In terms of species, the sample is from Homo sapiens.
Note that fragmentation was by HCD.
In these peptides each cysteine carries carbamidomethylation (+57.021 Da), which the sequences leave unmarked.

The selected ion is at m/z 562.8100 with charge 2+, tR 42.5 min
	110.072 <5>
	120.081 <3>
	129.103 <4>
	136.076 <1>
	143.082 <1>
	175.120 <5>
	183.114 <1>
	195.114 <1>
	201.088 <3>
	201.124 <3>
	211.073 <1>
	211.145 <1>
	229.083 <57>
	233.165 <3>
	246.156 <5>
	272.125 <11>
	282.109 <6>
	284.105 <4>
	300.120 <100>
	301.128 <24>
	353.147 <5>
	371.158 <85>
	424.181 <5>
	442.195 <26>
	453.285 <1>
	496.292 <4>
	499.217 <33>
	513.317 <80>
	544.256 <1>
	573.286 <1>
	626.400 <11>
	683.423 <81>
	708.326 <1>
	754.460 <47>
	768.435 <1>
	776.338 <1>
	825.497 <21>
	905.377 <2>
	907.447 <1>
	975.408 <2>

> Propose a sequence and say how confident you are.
{"[Acetyl]-EQAAGLAAVPR": "very strong, 99%"}

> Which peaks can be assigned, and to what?
143.082 → internal-AA
175.120 → y1
272.125 → a2
282.109 → b2-H2O
300.120 → b2
353.147 → b3-H2O
371.158 → b3
424.181 → b4-H2O
442.195 → b4
496.292 → y5-NH3
499.217 → b5
513.317 → y5
626.400 → y6
683.423 → y7
754.460 → y8
825.497 → y9

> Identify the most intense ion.
m/z 300.120 is identified as b2, representing the first 2 residues (EQ), charge 1+.

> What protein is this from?
Cancer/testis antigen 47A (CT47A1, Q5JQC4), residues 67 to 77.

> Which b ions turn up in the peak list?
b2, b3, b4 and b5.